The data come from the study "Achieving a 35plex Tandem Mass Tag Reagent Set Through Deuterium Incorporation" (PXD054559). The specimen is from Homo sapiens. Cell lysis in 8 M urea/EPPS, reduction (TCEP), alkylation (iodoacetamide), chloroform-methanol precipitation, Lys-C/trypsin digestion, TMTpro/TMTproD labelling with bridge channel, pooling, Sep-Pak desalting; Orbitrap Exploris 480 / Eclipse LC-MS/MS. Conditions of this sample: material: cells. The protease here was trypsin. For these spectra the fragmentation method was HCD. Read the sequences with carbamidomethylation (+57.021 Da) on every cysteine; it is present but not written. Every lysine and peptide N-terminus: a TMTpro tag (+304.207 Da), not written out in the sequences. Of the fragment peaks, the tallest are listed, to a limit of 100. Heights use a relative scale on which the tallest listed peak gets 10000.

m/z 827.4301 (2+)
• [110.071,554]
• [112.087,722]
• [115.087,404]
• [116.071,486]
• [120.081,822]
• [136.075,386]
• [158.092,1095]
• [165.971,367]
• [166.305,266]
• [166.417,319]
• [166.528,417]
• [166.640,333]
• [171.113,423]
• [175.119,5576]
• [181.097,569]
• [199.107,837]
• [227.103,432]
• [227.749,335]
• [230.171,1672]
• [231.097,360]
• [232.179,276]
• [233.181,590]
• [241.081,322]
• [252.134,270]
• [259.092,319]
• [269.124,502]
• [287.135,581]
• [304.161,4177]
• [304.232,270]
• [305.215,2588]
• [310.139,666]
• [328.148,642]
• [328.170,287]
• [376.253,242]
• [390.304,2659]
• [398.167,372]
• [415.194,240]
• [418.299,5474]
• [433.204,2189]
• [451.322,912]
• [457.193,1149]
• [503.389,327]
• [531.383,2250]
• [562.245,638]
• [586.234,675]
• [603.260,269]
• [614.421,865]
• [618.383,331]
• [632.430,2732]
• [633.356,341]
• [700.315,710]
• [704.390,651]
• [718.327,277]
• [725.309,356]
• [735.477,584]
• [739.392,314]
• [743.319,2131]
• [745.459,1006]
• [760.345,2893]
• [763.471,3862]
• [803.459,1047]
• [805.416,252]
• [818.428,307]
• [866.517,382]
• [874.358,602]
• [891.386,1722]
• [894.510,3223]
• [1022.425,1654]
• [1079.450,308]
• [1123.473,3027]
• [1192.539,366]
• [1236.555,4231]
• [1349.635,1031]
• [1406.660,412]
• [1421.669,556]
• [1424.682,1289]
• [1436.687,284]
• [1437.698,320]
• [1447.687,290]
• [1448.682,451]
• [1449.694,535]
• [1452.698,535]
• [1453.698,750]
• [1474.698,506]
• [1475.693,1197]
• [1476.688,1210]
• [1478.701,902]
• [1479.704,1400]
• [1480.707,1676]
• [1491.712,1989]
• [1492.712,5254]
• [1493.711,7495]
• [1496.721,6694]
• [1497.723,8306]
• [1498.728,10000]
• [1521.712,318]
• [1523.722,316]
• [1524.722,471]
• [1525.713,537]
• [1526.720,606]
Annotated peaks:
- 175.119: y1 +R
- 304.161: y2 +E
- 433.204: y3 +E
- 562.245: y4 +E
- 760.345: y6 +PT
- 891.386: y7 +M
- 1022.425: y8 +M
- 1123.473: y9 +T
- 1236.555: y10 +L
- 418.299: b1 +L
- 531.383: b2 +L
- 632.430: b3 +T
- 763.471: b4 +M
- 894.510: b5 +M
- 158.092: y1-NH3
- 287.135: y2-NH3
- 415.194: y3-H2O
- 743.319: y6-NH3
- 874.358: y7-NH3
- 614.421: b3-H2O
- 745.459: b4-H2O
- 390.304: a1
- 503.389: a2
- 735.477: a4
- 866.517: a5
- 818.428: parent-H2O 2+
- 310.139: internal PTE-H2O
- 328.148: internal PTE
- 457.193: internal PTEE
- 586.234: internal PTEEE
- 112.087: imm(R-NH3)
- 305.215: tag ion
Sequences that fit:
1. LLTMMPTEEER, 0.99
Modified residues: only the fixed ones; Elemental formula: C64[13C]7H121N15[15N]2O23S2; Calculated mass: 1652.8438 Da; Precursor mass error: +1.1 ppm; Bond coverage: 9 of 10; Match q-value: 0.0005